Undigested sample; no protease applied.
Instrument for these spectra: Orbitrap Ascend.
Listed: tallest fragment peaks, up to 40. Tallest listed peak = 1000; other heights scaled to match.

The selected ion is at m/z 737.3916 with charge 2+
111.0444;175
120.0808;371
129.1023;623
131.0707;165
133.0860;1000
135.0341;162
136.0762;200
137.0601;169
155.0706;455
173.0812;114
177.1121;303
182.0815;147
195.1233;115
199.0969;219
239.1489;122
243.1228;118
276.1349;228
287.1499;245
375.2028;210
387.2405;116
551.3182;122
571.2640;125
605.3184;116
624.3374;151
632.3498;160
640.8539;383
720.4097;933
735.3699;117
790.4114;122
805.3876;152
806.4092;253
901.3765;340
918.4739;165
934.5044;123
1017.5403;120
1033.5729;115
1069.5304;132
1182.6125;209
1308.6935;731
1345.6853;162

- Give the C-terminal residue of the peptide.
  The residue is phenylalanine (F).

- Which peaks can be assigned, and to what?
  - y9, 1069.5304
- y10, 1182.6125
- y11, 1345.6853
- b6, 735.3699
- b7, 806.4092
- b8, 934.5044
- b10++, 605.3184
- b11, 1308.6935
- y3-H2O, 375.2028
- b3-H2O, 387.2405
- imm(F), 120.0808
- imm(Y), 136.0762

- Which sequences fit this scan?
  KYINTDAKFQVF
How sure: 0.99

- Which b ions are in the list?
  b6, b7, b8, b10 and b11.

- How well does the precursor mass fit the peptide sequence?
  Theoretical m/z = 737.3905, thus error = +1.5 ppm.

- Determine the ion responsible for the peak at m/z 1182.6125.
  For m/z 1182.6125, the assignment is y10: the last 10 residues (INTDAKFQVF), charge 1+.